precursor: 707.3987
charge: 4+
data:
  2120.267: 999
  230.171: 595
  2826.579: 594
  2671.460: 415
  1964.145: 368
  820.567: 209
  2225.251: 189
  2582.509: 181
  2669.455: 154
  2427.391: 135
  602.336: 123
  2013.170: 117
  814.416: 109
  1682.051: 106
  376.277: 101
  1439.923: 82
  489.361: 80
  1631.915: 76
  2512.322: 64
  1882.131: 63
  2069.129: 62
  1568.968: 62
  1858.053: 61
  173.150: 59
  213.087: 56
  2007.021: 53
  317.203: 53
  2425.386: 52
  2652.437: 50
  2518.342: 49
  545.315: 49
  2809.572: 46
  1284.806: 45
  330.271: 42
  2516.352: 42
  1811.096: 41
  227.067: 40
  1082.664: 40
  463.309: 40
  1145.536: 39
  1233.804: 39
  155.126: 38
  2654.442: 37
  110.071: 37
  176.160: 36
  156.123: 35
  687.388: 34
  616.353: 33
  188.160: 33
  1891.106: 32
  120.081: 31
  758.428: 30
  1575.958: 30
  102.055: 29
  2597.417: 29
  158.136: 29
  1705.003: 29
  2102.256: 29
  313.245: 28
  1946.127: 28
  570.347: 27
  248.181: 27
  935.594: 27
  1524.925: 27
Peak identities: 102.06 (a1); 120.08 (Imm-F); 227.07 (b2-H2O); 230.17 (intact tag); 376.28 (y1); 463.31 (y2); 570.35 (int DK[TMT6plex]P); 602.34 (b3); 814.42 (b5); 820.57 (y3); 935.59 (y4); 1082.66 (y5); 1145.54 (b8); 1439.92 (y6); 1568.97 (y7); 1682.05 (y8); 1811.10 (y9); 1882.13 (y10); 2007.02 (b13); 2013.17 (y11); 2225.25 (y13); 2582.51 (y14); 2826.58 (prec)
Potential peptides: {"[Acetyl]-SDK[TMT6plex]PDMAEIEK[TMT6plex]FDK[TMT6plex]SK[TMT6plex]": 0.99}
PTMs: acetylation on the N-terminus, a TMT 6/10/11-plex tag on K3, a TMT 6/10/11-plex tag on K11, a TMT 6/10/11-plex tag on K14 and a TMT 6/10/11-plex tag on K16; Formula: C114[13C]16H212N24[15N]4O38S; Monoisotopic mass: 2825.5656 Da; Precursor error: +0.0 ppm; Share of listed intensity explained: 45%; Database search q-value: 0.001; Protein: Thymosin beta-4 (TMSB4X, P62328)

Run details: In terms of species, the sample is from Homo sapiens. Recorded for this sample: strain: iPSC line with NKX2-1 GFP and SFTPC tdTomato reporters; material: iPSC-derived alveolar epithelial type 2 cells; genotype: doxycycline-inducible KRAS G12D in AAVS1; extract: whole proteome; tmt mix: doxycycline vs vehicle. The proteins were cleaved with trypsin. Spectrometer: Q Exactive HF-X. Peaks come from MaxQuant's processed lists, in which most multiply charged fragments are given as 1+.